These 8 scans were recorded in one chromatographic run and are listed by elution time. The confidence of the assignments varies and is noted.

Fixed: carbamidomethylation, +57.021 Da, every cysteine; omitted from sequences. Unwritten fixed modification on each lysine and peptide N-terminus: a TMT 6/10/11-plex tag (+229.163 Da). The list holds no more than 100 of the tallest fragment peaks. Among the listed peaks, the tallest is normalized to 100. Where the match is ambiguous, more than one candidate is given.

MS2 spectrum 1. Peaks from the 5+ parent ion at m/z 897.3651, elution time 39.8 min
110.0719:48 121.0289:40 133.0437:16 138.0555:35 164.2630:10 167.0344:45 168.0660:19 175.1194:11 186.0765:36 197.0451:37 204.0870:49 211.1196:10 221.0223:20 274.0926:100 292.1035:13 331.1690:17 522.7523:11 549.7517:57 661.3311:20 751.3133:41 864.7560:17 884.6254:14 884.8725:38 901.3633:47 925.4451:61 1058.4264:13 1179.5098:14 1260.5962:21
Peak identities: nothing assigned
Candidates: none found

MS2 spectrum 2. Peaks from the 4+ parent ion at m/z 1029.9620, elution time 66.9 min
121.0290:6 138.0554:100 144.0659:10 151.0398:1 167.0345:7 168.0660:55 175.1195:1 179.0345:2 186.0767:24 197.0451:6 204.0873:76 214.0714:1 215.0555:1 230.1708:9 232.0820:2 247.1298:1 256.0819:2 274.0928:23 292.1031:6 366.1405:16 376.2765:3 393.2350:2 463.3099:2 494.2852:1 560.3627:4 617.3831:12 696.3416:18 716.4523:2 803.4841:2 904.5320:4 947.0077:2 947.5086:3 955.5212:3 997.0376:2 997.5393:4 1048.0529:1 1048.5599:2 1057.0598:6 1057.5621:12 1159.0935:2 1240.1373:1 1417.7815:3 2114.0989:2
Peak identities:
- 376.2765: y1
- 463.3099: y2
- 560.3627: y3
- 617.3831: y4
- 716.4523: y5
- 803.4841: y6
- 904.5320: y7
- 393.2350: b1
- 494.2852: b2
- 696.3416: b4
- 138.0554: oxonium HexNAc fragment
- 144.0659: oxonium HexNAc fragment
- 168.0660: oxonium HexNAc-2H2O
- 186.0767: oxonium HexNAc-H2O
- 204.0873: oxonium HexNAc
- 274.0928: oxonium NeuAc-H2O
- 292.1031: oxonium NeuAc
- 366.1405: oxonium HexHexNAc
- 955.5212: Y0 2+
- 1057.0598: Y1 2+
- 230.1708: intact tag
- 1057.5621: Y1 2+ isotope
Candidates:
* YTSDPN(+2204.77)VTSVGPSK with an M+2 precursor (0.90)
Mods: an N-glycan of composition HexNAc4Hex5NeuAc2 on N6; Calculated monoisotopic mass: 4113.7923 Da; Explained intensity: 88%; Species: Mus musculus

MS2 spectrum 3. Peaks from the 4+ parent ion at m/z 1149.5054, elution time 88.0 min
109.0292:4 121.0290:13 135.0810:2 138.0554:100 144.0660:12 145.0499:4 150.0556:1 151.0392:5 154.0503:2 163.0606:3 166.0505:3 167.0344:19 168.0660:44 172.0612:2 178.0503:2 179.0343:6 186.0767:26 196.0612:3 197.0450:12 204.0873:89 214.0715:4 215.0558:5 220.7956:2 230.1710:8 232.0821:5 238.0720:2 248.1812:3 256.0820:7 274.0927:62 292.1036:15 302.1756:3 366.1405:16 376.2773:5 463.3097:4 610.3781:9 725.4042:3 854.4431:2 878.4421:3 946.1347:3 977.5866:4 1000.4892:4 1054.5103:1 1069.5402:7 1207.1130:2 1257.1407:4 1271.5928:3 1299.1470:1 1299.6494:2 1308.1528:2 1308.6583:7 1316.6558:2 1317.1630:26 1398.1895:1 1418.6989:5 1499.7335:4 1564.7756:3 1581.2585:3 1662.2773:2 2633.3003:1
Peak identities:
- 376.2773: y1
- 463.3097: y2
- 610.3781: y3
- 725.4042: y4
- 854.4431: y5
- 1069.5402: y8
- 1271.5928: y10
- 138.0554: oxonium HexNAc fragment
- 144.0660: oxonium HexNAc fragment
- 168.0660: oxonium HexNAc-2H2O
- 186.0767: oxonium HexNAc-H2O
- 204.0873: oxonium HexNAc
- 274.0927: oxonium NeuAc-H2O
- 292.1036: oxonium NeuAc
- 366.1405: oxonium HexHexNAc
- 878.4421: Y1 3+
- 946.1347: Y2 3+
- 1317.1630: Y1 2+
- 1499.7335: Y3 2+
- 2633.3003: Y1
- 230.1710: intact tag
Candidates:
* TRN(+2163.75)ISCVVSDGSAEDFSK with an M+1 precursor (0.90)
Mods: an N-glycan of composition HexNAc3Hex6NeuAc2 on N3; Calculated monoisotopic mass: 4592.9721 Da; Explained intensity: 74%; Species: Mus musculus

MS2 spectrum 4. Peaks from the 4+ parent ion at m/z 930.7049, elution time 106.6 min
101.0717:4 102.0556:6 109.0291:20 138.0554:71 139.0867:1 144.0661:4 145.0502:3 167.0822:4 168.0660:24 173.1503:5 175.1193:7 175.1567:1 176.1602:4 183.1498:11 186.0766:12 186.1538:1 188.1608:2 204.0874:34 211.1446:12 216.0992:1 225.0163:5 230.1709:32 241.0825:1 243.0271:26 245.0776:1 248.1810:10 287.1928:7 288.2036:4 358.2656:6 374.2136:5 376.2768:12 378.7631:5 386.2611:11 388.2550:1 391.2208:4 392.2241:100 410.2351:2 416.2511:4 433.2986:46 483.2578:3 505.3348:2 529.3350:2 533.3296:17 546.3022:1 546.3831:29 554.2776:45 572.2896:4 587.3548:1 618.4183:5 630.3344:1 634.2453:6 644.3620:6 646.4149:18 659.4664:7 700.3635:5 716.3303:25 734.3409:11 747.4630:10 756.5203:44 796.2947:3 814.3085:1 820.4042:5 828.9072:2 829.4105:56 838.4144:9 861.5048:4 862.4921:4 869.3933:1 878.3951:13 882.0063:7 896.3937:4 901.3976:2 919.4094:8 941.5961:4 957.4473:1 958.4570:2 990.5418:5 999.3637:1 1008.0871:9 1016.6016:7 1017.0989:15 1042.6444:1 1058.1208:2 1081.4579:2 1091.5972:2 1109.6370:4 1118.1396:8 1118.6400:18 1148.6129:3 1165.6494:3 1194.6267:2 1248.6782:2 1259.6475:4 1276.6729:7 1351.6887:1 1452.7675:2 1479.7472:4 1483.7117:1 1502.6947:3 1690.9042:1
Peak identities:
- 376.2768: y1
- 433.2986: y2
- 546.3831: y3
- 659.4664: y4
- 756.5203: y5
- 378.7631: y5 2+
- 941.5961: y7
- 1042.6444: y8
- 287.1928: b1
- 386.2611: b2
- 533.3296: b3
- 646.4149: b4
- 747.4630: b5
- 861.5048: b6
- 990.5418: b7
- 1091.5972: b8
- 1148.6129: b9
- 1276.6729: b10
- 1259.6475: b10-NH3
- 358.2656: a2
- 505.3348: a3
- 618.4183: a4
- 1248.6782: a10
- 138.0554: oxonium HexNAc fragment
- 144.0661: oxonium HexNAc fragment
- 168.0660: oxonium HexNAc-2H2O
- 186.0766: oxonium HexNAc-H2O
- 204.0874: oxonium HexNAc
- 1016.6016: Y0 2+
- 1118.1396: Y1 2+
- 183.1498: PL-CO internal
- 211.1446: PL internal
- 216.0992: TN internal
- 101.0717: imm. Q
- 102.0556: imm. E
- 230.1709: intact tag
- 1017.0989: Y0 2+ isotope
- 1118.6400: Y1 2+ isotope
Candidates:
* GVFITNETGQPLIGK, glycosylated (about 1687 Da of glycan, composition uncertain), taking the precursor as the M+1 isotope peak (0.90)

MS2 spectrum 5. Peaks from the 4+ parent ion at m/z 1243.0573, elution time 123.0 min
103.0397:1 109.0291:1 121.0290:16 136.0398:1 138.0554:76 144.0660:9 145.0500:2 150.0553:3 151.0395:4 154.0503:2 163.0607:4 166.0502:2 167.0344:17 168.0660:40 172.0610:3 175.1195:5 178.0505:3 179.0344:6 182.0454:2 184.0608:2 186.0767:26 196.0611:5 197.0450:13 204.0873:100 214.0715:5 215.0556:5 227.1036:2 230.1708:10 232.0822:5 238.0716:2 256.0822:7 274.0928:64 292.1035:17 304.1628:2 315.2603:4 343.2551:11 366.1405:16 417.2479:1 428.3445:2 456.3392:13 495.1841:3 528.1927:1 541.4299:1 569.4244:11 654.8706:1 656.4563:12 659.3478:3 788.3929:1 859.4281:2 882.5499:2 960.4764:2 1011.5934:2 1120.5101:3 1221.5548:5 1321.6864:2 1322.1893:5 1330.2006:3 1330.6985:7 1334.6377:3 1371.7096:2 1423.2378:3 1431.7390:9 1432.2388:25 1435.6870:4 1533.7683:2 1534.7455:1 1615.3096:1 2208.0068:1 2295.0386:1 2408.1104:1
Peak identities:
- 175.1195: y1
- 304.1628: y2
- 417.2479: y3
- 659.3478: y5
- 788.3929: y6
- 859.4281: y7
- 960.4764: y8
- 1120.5101: y9
- 1221.5548: y10
- 1334.6377: y11
- 1435.6870: y12
- 1534.7455: y13
- 343.2551: b1
- 456.3392: b2
- 569.4244: b3
- 656.4563: b4
- 882.5499: b6
- 1011.5934: b7
- 315.2603: a1
- 428.3445: a2
- 541.4299: a3
- 138.0554: oxonium HexNAc fragment
- 144.0660: oxonium HexNAc fragment
- 168.0660: oxonium HexNAc-2H2O
- 186.0767: oxonium HexNAc-H2O
- 204.0873: oxonium HexNAc
- 274.0928: oxonium NeuAc-H2O
- 292.1035: oxonium NeuAc
- 366.1405: oxonium HexHexNAc
- 528.1927: oxonium Hex2HexNAc
- 1330.2006: Y0 2+
- 1431.7390: Y1 2+
- 227.1036: PE internal
- 230.1708: intact tag
- 1330.6985: Y0 2+ isotope
- 1432.2388: Y1 2+ isotope
Candidates:
* IIISPEENVTLTCTAENQLER carrying about 2310 Da of N-glycan of unsettled composition (0.90)

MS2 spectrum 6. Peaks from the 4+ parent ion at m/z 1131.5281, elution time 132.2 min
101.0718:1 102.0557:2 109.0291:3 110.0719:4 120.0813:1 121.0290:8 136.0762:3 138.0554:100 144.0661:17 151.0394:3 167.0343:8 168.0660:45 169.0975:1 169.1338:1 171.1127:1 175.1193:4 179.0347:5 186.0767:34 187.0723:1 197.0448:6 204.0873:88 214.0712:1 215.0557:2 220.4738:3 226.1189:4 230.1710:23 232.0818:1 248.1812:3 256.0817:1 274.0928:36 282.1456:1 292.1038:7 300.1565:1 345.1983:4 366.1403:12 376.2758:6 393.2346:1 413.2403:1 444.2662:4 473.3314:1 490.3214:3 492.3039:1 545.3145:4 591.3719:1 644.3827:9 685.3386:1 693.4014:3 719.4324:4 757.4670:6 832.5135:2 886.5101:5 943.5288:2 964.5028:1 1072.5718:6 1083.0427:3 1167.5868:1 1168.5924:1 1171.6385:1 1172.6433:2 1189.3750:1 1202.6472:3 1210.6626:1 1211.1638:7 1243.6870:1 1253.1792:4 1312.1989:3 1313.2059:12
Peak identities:
- 376.2758: y1
- 490.3214: y2
- 964.5028: y6
- 345.1983: b1
- 444.2662: b2
- 545.3145: b3
- 644.3827: b4
- 757.4670: b5
- 886.5101: b6
- 943.5288: b7
- 1072.5718: b8
- 1171.6385: b9
- 138.0554: oxonium HexNAc fragment
- 144.0661: oxonium HexNAc fragment
- 168.0660: oxonium HexNAc-2H2O
- 186.0767: oxonium HexNAc-H2O
- 204.0873: oxonium HexNAc
- 366.1403: oxonium HexHexNAc
- 1210.6626: Y0 2+
- 1312.1989: Y1 2+
- 171.1127: VA internal
- 187.0723: EG internal
- 282.1456: IEG-H2O internal
- 300.1565: IEG internal
- 101.0718: imm. Q
- 102.0557: imm. E
- 230.1710: intact tag
- 1172.6433: b9 isotope
Candidates:
* DVTVIEGEVATISCQVNK, glycosylated (about 2102 Da of glycan, composition uncertain), taking the precursor as the M+1 isotope peak (0.90)

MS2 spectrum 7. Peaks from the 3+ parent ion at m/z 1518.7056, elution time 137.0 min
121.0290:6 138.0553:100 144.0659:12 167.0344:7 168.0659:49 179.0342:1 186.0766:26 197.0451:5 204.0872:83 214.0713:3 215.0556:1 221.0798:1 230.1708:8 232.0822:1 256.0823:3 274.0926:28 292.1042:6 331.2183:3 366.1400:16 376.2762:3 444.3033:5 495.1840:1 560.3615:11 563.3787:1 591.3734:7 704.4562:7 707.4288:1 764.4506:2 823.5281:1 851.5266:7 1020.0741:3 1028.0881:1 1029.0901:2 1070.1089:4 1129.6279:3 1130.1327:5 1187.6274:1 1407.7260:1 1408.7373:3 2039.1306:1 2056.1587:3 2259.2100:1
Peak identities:
- 376.2762: y1
- 560.3615: y3
- 707.4288: y4
- 764.4506: y5
- 331.2183: b1
- 444.3033: b2
- 591.3734: b3
- 704.4562: b4
- 851.5266: b5
- 1187.6274: y9-NH3
- 563.3787: a3
- 823.5281: a5
- 138.0553: oxonium HexNAc fragment
- 144.0659: oxonium HexNAc fragment
- 168.0659: oxonium HexNAc-2H2O
- 186.0766: oxonium HexNAc-H2O
- 204.0872: oxonium HexNAc
- 366.1400: oxonium HexHexNAc
- 1028.0881: Y0 2+
- 1129.6279: Y1 2+
- 230.1708: intact tag
- 1130.1327: Y1 2+ isotope
Candidates:
* TLFLFPNQTGFPSK plus an N-glycan near 2499 Da; its composition is open (0.90)

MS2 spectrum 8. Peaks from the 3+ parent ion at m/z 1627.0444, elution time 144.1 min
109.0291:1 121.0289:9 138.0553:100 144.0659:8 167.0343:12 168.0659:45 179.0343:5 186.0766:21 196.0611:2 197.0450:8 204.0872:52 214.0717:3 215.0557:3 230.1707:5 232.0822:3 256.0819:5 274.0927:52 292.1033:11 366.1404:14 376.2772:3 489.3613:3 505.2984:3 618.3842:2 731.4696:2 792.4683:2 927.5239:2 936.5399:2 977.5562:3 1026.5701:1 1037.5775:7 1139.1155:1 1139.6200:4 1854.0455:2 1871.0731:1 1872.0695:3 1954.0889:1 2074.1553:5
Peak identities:
- 376.2772: y1
- 489.3613: y2
- 792.4683: y5
- 1026.5701: y7
- 505.2984: b2
- 618.3842: b3
- 731.4696: b4
- 138.0553: oxonium HexNAc fragment
- 144.0659: oxonium HexNAc fragment
- 168.0659: oxonium HexNAc-2H2O
- 186.0766: oxonium HexNAc-H2O
- 204.0872: oxonium HexNAc
- 274.0927: oxonium NeuAc-H2O
- 292.1033: oxonium NeuAc
- 366.1404: oxonium HexHexNAc
- 1037.5775: Y1 2+
- 1139.1155: Y2 2+
- 1871.0731: Y0
- 2074.1553: Y1
- 230.1707: intact tag
Candidates:
* FQLLNFSSSELK carrying about 3008 Da of N-glycan of unsettled composition (0.90)

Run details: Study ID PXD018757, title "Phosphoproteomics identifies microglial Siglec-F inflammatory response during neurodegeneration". Species sampled: Mus musculus. Phosphoproteomics of mouse models of neurodegeneration (CK-p25, 5XFAD, Tau P301S) in hippocampus and cortex, compared with wild-type or control mice. TMT-multiplexed peptides were enriched for phosphotyrosine, MAPK/CDK substrate motifs or global phosphopeptides. The sample: method: TMT labelled, phosphopeptide enrichment, LC-MS/MS. Digestion was done with trypsin. The technique used to fragment the peptides was HCD.